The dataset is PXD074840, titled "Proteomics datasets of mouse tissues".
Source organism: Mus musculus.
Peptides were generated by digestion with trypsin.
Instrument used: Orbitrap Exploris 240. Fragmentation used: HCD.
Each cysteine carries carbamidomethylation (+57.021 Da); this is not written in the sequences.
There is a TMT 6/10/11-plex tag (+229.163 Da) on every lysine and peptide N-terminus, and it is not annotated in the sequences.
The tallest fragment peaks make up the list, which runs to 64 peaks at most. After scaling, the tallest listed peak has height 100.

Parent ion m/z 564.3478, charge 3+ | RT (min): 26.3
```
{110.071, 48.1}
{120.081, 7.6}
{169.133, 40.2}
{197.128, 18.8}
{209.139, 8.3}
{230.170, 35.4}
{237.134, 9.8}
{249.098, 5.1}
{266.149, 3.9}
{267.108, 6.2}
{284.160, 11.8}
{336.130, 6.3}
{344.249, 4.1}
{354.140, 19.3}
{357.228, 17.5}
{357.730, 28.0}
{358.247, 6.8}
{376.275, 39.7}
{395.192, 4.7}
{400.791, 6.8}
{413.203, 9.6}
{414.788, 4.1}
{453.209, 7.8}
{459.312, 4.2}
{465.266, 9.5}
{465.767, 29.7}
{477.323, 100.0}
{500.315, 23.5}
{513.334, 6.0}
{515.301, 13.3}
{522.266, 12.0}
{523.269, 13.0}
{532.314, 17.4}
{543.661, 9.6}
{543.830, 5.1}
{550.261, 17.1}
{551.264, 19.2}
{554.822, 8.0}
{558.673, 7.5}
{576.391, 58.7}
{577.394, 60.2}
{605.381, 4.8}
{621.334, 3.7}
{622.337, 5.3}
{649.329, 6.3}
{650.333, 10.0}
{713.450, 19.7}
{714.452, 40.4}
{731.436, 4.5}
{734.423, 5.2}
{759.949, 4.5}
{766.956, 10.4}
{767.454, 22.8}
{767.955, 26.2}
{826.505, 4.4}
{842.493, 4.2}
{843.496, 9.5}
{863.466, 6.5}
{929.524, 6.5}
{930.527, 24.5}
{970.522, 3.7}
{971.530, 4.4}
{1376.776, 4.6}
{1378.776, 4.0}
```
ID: KQIEEQTK
Est. probability: 0.99
Modifications: only the fixed ones
Formula: C66[13C]12H134N15[15N]3O22
Monoisotopic mass: 1690.0234 Da
Precursor error: -1.1 ppm
Matched intensity: 22%
Backbone bonds with an ion: 6 of 7
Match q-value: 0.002
From protein: Moesin (Msn, P26041)
Species: Mus musculus
Observed mass: 1690.022 Da
Cleavage: one end was not made by the enzyme
What each peak is:
477.323	y2
376.275	y1
230.170	whole tag
558.673	p-NH3^3
358.247	b2^2
863.466	y5
734.423	y4
543.830	b5^2
605.381	y3
459.312	y2-H2O
414.788	b3^2